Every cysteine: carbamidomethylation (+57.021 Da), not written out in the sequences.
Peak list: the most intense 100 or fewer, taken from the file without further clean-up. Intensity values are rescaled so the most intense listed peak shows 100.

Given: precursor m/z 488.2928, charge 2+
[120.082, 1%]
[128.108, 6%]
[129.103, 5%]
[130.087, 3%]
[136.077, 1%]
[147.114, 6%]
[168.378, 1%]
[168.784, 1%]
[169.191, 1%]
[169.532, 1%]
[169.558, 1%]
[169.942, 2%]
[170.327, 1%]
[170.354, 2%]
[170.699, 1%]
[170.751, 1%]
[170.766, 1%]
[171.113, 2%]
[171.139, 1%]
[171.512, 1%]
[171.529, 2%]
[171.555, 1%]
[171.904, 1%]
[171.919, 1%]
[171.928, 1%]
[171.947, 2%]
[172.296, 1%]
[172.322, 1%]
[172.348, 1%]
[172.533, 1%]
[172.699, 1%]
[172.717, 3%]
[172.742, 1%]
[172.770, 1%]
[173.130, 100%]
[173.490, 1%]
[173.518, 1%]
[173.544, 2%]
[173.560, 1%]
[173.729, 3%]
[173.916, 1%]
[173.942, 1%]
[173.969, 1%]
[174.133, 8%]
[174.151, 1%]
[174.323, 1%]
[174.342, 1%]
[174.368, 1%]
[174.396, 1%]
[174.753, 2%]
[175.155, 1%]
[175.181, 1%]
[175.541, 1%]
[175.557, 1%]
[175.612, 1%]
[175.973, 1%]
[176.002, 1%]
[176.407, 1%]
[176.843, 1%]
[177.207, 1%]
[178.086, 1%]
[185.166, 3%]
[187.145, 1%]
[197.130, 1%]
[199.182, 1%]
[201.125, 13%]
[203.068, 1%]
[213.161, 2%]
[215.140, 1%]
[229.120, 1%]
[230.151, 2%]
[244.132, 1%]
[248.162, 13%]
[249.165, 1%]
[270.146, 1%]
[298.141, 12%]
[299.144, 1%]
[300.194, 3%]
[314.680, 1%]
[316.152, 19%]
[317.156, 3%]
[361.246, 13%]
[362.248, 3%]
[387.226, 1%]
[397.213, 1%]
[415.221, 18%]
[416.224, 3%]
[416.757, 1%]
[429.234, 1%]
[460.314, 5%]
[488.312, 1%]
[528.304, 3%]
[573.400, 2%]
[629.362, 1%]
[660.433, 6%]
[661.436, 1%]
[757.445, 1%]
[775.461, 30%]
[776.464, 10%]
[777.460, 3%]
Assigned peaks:
  147.114 y1
  248.162 y2
  361.246 y3
  460.314 y4
  573.400 y5
  660.433 y6
  775.461 y7
  201.125 b2
  316.152 b3
  129.103 y1-H2O
  130.087 y1-NH3
  230.151 y2-H2O
  757.445 y7-H2O
  298.141 b3-H2O
  173.130 a2
  185.166 LV-CO internal
  187.145 IT-CO internal
  197.130 IT-H2O internal
  203.068 DS internal
  213.161 LV internal
  215.140 IT internal
  229.120 ID internal
  300.194 SLV internal
  415.221 DSLV internal
  429.234 IDSL internal
  249.165 y2 isotope
  299.144 b3-H2O isotope
  317.156 b3 isotope
  362.248 y3 isotope
  416.224 DSLV internal isotope
  661.436 y6 isotope
  776.464 y7 isotope
Peptide matches: {"SIDSLVITK": "confident"}
Modifications: none | Chemical formula: C43H78N10O15 | Calculated mass: 974.5648 Da | Precursor error: +6.4 ppm | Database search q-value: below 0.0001 | Precursor neutral mass: 974.571 Da

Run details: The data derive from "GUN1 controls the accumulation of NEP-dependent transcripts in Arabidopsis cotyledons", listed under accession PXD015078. The sample derives from Arabidopsis thaliana. Sample conditions: strain: Col-0; genotype: wild type; material: seedlings (cotyledons); treatment: lincomycin; time: 6 days after sowing; extract: soluble protein fraction. The protease used was trypsin. Measured on Q Exactive.